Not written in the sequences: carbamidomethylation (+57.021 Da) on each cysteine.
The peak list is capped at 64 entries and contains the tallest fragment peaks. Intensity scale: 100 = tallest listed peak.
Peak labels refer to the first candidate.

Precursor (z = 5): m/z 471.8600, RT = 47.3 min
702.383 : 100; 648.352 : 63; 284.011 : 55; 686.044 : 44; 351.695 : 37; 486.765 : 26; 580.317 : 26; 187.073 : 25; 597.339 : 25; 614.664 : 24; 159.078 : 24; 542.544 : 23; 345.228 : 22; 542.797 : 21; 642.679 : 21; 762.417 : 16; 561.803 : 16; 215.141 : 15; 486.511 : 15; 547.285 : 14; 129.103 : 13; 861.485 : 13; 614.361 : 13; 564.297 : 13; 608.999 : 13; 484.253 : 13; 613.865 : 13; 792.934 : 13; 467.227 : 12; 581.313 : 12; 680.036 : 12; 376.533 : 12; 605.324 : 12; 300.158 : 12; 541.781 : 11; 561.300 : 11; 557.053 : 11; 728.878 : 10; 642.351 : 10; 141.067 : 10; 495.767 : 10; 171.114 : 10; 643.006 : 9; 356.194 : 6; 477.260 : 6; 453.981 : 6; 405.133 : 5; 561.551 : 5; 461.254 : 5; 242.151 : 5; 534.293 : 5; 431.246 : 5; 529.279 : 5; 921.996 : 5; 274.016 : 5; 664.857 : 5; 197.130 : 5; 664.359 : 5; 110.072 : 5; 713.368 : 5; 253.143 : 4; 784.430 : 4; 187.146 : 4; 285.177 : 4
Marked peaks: 345.23: y3 | 547.29: y5 | 762.42: y7 | 861.49: y8 | 431.25: y8^2 | 495.77: y9^2 | 564.30: y10^2 | 376.53: y10^3 | 664.36: y12^2 | 728.88: y13^2 | 792.93: y14^2 | 614.66: y17^3 | 648.35: y18^3 | 686.04: y19^3 | 171.11: b2 | 300.16: b3 | 529.28: y5-18 | 486.77: y9-18^2 | 467.23: internal ESLH | 110.07: Imm-H | 664.86: y12^2 M+1
Peptide matches:
1) LGELTGTVKESLHEVSKSDLGR [0.99]
Modifications: none
Chemical formula: C100H171N29O36
Error: +8.3 ppm
Intensity explained: 34%
Protein match: Mitochondrial import inner membrane translocase subunit TIM44 (TIMM44, O43615)
Location: 122-143
Protein's organism: Homo sapiens
Order taken from the database: L1-G2, G6-V8, S11-L12, S16-K17, S18-D19, L20-R22

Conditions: The sample was taken from Homo sapiens. Digestion was done with trypsin. Fragmentation technique: HCD.